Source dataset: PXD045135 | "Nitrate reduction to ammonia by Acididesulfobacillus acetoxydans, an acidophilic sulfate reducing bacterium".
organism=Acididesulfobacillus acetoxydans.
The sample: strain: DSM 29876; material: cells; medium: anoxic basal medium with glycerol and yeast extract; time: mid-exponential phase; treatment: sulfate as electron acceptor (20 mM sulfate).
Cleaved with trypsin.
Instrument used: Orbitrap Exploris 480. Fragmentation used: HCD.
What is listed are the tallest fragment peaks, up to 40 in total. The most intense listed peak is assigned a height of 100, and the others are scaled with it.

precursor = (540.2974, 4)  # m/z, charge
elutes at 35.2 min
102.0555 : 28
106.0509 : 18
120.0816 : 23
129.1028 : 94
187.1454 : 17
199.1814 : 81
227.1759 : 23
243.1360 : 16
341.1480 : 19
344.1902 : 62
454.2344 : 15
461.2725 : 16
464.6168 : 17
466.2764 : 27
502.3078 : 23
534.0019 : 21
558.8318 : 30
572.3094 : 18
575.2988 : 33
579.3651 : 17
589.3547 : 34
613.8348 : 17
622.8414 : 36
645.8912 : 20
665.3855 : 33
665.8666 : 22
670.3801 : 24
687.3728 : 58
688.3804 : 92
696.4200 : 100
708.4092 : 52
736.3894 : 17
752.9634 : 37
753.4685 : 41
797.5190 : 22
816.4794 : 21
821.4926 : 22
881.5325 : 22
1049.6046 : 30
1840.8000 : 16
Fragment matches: 688.3804 is b6; 344.1902 is y6^2; 687.3728 is y6; 622.8414 is b11^2; 575.2988 is b5; 102.0555 is Imm-E; 120.0816 is Imm-F; 816.4794 is b7; 341.1480 is int(NPE); 572.3094 is y5-18; 106.0509 is y1; 613.8348 is b11-18^2; 461.2725 is y4; 454.2344 is int(LNPE)
First choice: DGRFVLKELEGLNPENLKS
Confidence: 0.90
PTMs: none
Calculated mass: 2157.1430 Da
Mass error: +8.1 ppm
Explained intensity: 35%
Cleavages seen: 7 of 18
Protein match: Peptidase M29 aminopeptidase II (DEACI_1959, A0A8S0W925)
Residues: 354-372
Observed mass: 2157.160 Da
Likely co-fragmented peptide: ILTLKEVIELYKR, charge 3, m/z 540.01; its peaks: 227.1759 is b2; 579.3651 is y4; 708.4092 is y5; 797.5190 is b7; 821.4926 is y6; 1049.6046 is y8